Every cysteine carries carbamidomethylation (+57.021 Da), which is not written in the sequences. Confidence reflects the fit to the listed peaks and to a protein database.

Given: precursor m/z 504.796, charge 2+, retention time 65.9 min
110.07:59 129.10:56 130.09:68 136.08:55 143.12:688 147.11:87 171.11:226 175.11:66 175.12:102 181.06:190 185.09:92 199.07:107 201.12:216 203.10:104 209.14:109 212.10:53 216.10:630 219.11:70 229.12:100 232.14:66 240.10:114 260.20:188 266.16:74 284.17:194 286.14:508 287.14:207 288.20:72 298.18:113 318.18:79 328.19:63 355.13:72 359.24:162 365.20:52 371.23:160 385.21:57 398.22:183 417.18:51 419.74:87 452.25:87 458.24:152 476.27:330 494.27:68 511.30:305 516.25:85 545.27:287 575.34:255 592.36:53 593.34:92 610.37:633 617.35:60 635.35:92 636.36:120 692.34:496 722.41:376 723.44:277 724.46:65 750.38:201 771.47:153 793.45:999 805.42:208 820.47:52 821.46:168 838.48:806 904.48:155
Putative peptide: GIDIVLNHK (confidence 99%)
Modified residues: none
Calculated mass: 1007.5764 Da
Intensity explained: 37%
Cleavages seen: 7 of 8
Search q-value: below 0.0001
Marked peaks:
| m/z | ion |
|---|---|
| 110.07 | immonium H |
| 129.10 | y1-H2O |
| 130.09 | y1-NH3 |
| 143.12 | a2 |
| 147.11 | y1 |
| 171.11 | b2 |
| 266.16 | y2-H2O |
| 284.17 | y2 |
| 286.14 | b3 |
| 328.19 | int(DIV) |
| 365.20 | int(LNH) |
| 398.22 | y3 |
| 419.74 | y7++ |
| 494.27 | y4-NH3 |
| 511.30 | y4 |
| 593.34 | y5-NH3 |
| 610.37 | y5 |
| 820.47 | y7-H2O |
| 821.46 | y7-NH3 |
| 838.48 | y7 |
Probable co-eluting peptide: SQAFVSELK, 2+, precursor 504.77. Ions: b2 216.10, y2 260.20, b3 287.14, y4 476.27, y5 575.34, y6 722.41, y7 793.45

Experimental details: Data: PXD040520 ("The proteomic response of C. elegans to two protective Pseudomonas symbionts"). This sample is of Caenorhabditis elegans origin. The study asks how two protective Pseudomonas isolates from the natural C. elegans microbiota change the host proteome. Wild-type worms were raised on peptone-free medium plates with lawns of P. lurida MYb11, P. fluorescens MYb115 or the control E. coli OP50, and were harvested as young adults, with four biological replicates per diet. Sample conditions: material: whole body; genotype: wild type; treatment: Escherichia coli OP50 (control); time: 12 h post L4 (young adult); medium: peptone-free medium plates. The proteins underwent trypsin digestion. These are HCD spectra acquired on Orbitrap Fusion Lumos.